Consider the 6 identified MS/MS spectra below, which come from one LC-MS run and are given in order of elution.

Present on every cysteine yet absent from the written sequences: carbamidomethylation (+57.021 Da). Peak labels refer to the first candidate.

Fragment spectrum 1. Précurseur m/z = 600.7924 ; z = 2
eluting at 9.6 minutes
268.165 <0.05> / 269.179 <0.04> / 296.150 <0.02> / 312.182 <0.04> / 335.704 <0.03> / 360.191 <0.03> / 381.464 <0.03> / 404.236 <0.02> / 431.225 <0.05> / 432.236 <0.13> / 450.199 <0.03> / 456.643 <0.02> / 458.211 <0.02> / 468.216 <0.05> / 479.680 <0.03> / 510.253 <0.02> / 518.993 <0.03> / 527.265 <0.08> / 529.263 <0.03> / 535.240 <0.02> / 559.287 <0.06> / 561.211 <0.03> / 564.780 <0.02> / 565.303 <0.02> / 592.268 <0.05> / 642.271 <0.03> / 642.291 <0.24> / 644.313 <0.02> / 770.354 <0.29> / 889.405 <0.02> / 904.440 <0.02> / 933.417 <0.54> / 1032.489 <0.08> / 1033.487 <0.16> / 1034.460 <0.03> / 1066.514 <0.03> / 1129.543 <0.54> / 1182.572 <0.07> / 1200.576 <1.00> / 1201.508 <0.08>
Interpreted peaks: b3 at 268.165, y2 at 312.182, int(PVY) at 360.191, b4 at 431.225, y8-H2O 2+ at 458.211, y5 at 527.265, b5 at 559.287, precursor-NH3 2+ at 592.268, y6 at 642.291, y7 at 770.354, b9 at 889.405, y8 at 933.417, y9 at 1032.489, y10 at 1129.543, precursor at 1200.576
Call: APVYQDGSAHR [0.99]
Theoretical neutral mass: 1199.5683 Da
Error: +1.6 ppm
Matched intensity: 75%
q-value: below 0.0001
Observed mass: 1199.570 Da
Residues whose order the peaks leave open: G7-A9, H10-R11

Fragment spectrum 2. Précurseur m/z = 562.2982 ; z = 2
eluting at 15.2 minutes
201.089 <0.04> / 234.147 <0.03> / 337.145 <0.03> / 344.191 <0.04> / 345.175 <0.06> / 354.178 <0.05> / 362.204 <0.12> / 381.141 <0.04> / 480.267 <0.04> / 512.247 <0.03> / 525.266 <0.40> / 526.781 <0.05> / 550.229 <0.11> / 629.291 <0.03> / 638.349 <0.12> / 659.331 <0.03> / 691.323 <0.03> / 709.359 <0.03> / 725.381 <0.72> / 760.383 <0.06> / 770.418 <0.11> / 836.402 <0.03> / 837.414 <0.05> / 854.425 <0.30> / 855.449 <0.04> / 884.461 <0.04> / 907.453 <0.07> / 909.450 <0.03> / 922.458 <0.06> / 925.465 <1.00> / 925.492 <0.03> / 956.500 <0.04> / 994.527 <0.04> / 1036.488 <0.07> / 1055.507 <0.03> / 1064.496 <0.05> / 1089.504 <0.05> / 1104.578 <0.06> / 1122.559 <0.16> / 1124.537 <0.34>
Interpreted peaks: b4-NH3 at 337.145, b4 at 354.178, y10 2+ at 526.781, y7 at 770.418, y8 at 884.461
Call: APANPNEIAAR [0.90]
Theoretical neutral mass: 1122.5782 Da
Error: +3.3 ppm
Matched intensity: 6%
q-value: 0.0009
Observed mass: 1122.582 Da
Residues whose order the peaks leave open: P2-A3, P5-R11
Looks chimeric with: AEAESLYQSK (2+, m/z 563.27): y2 at 234.147, y3 at 362.204, y4 at 525.266, y5 at 638.349, y6 at 725.381, y7 at 854.425, y8 at 925.465

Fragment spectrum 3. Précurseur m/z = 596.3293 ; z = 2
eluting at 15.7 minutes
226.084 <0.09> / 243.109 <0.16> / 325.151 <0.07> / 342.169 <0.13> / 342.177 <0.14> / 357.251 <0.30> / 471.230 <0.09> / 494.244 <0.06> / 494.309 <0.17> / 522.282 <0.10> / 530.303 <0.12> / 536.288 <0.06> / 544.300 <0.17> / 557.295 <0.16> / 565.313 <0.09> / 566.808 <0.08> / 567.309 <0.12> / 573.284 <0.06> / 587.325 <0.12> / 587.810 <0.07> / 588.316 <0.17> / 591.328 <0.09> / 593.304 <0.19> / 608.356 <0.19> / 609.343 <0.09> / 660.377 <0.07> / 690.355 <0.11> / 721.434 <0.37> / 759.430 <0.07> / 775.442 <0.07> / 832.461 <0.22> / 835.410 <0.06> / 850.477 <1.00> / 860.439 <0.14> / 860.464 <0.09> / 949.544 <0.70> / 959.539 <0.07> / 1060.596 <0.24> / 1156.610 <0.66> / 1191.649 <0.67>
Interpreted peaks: b2-NH3 at 226.084, b2 at 243.109, b3-NH3 at 325.151, b3 at 342.177, y3 at 357.251, y4 at 494.309, y9-H2O 2+ at 530.303, precursor-H2O 2+ at 587.325, precursor-NH3 2+ at 587.810, y5-NH3 at 591.328, y5 at 608.356, y6 at 721.434, y7-H2O at 832.461, b7 at 835.410, y7 at 850.477, y8 at 949.544, precursor at 1191.649
Call: NQVELNHPIK [0.99]
Theoretical neutral mass: 1190.6408 Da
Error: +2.7 ppm
Matched intensity: 60%
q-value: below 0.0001
Observed mass: 1190.644 Da
Residues whose order the peaks leave open: N1-Q2, P8-K10

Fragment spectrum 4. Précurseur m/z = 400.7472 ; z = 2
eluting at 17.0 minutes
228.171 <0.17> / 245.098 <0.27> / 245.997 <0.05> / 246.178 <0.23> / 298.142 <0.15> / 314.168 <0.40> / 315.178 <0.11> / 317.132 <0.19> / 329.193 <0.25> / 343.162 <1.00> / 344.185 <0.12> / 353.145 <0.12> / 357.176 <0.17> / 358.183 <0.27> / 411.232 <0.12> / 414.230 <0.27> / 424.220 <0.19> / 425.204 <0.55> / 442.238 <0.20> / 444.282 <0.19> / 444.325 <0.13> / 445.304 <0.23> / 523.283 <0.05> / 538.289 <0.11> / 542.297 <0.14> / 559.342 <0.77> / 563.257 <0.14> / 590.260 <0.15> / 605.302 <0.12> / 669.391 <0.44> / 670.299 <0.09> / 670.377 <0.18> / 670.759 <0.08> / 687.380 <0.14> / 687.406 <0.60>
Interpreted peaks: y2-H2O at 228.171, y2 at 246.178, int(DVV) at 314.168, int(QDV) at 343.162, b3 at 357.176, y4 at 444.325, b5-NH3 at 538.289, y5 at 559.342, y6-H2O at 669.391, y6-NH3 at 670.377, y6 at 687.406
Call: IQDVVVK [0.95]
Theoretical neutral mass: 799.4804 Da
Error: -0.6 ppm
Matched intensity: 50%
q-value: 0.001
Observed mass: 799.480 Da
Residues whose order the peaks leave open: V6-K7

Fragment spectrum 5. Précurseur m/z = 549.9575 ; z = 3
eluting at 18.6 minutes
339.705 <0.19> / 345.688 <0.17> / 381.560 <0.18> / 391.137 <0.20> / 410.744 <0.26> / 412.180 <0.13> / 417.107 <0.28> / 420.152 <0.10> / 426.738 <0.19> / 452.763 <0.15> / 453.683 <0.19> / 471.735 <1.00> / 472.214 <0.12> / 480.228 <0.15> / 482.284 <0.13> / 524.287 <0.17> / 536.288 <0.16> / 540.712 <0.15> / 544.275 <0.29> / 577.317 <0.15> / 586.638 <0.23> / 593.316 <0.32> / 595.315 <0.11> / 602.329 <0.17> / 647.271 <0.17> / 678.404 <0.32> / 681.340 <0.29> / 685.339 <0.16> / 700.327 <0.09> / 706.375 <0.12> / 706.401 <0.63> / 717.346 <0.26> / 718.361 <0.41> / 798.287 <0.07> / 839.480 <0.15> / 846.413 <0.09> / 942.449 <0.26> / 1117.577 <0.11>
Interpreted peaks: int(PQDA) at 412.180, y8 2+ at 471.735, int(REHG) at 480.228, b4 at 536.288, precursor-NH3 3+ at 544.275, b5 at 593.316, y5 at 602.329, a6 at 678.404, y6-NH3 at 700.327, b6 at 706.401, y6 at 717.346, y8 at 942.449, b10 at 1117.577
Call: IREHGLPQDAENLR [0.90]
Theoretical neutral mass: 1646.8489 Da
Error: +1.1 ppm
Matched intensity: 47%
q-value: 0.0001
Observed mass: 1646.851 Da
Residues whose order the peaks leave open: I1-H4, P7-Q8, E11-R14

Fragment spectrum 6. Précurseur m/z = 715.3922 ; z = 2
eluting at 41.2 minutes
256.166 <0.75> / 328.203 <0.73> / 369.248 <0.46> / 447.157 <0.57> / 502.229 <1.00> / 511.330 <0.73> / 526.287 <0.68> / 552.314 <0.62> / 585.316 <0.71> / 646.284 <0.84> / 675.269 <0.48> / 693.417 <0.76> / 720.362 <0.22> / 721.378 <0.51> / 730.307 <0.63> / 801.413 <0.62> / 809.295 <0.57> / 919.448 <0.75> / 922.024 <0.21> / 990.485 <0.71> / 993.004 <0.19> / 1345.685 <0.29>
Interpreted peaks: b3 at 256.166, int(ALAL) at 369.248, int(AMED) at 447.157, b6 at 511.330, y6 at 720.362, y9 at 919.448, y10 at 990.485
Call: AALALAGAAMEDVVK [0.90]
Theoretical neutral mass: 1428.7647 Da
Error: +3.6 ppm
Matched intensity: 32%
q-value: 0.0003
Observed mass: 1428.770 Da
Residues whose order the peaks leave open: A1-L3, A4-L5, G7-A9, M10-K15

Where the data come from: The specimen is from Brucella abortus. The study characterises Mpc, a lipid transport complex with homology to the Mla and Pqi systems, in Brucella abortus, looking at its roles in envelope stress tolerance, macrophage survival and outer membrane vesicle lipid composition. This proteomics dataset is a Strep-tag pull-down of MpcA from a strain carrying chromosomal MpcA-StrepTag, used to identify its interaction partners. Sample details: material: cell lysate; extract: Strep-tag affinity pull-down of MpcA (MagStrep XT beads). The peptides result from digestion with trypsin. Note that the instrument was timsTOF Pro.